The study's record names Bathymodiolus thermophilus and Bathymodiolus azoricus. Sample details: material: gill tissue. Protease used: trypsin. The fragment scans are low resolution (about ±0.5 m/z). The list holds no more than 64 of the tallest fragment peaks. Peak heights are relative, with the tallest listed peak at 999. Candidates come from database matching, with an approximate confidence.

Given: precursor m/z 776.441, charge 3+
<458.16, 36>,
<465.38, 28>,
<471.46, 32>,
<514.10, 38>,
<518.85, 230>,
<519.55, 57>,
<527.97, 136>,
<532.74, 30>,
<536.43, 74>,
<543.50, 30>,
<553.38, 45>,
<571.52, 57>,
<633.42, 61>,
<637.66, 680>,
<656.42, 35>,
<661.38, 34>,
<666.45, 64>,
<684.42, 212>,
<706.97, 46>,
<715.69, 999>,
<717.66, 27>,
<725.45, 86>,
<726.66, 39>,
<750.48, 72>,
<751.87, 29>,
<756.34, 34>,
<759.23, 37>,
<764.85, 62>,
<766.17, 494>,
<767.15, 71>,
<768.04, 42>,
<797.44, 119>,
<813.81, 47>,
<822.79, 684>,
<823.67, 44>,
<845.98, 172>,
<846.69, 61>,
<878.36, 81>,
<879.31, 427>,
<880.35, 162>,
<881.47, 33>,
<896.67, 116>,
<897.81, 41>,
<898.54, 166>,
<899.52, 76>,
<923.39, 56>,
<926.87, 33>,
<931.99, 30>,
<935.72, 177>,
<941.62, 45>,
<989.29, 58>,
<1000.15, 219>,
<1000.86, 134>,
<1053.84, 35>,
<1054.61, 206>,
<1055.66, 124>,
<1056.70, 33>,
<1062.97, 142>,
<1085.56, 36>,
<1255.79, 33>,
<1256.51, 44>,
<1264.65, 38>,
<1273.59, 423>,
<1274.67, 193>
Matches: {"ASGIELIITRPLGGAQLTANFGK": "secure"}
Modifications: none | Molecular formula: C104H175N29O31 | Neutral mass: 2326.301 Da | Stretches of unproven order: A1-I4, P11-L12, G13-A15, N20-F21, G22-K23
Fragment matches: 458.16 (b5), 465.38 (y4), 527.97 (b10²⁺), 536.43 (y5), 553.38 (b6-H2O), 637.66 (y13²⁺), 666.45 (b7-H2O), 684.42 (b7), 715.69 (y14²⁺), 725.45 (b15²⁺), 750.48 (y7), 766.17 (y15²⁺), 797.44 (b8), 822.79 (y16²⁺), 845.98 (b17²⁺), 878.36 (y8), 879.31 (y17²⁺), 896.67 (b18²⁺), 898.54 (b9), 899.52 (b9 iso1), 931.99 (b19²⁺), 935.72 (y18²⁺), 1000.15 (y19²⁺), 1054.61 (b10), 1055.66 (b10 iso1), 1062.97 (b21²⁺), 1264.65 (b12), 1273.59 (y13), 1274.67 (y13 iso1)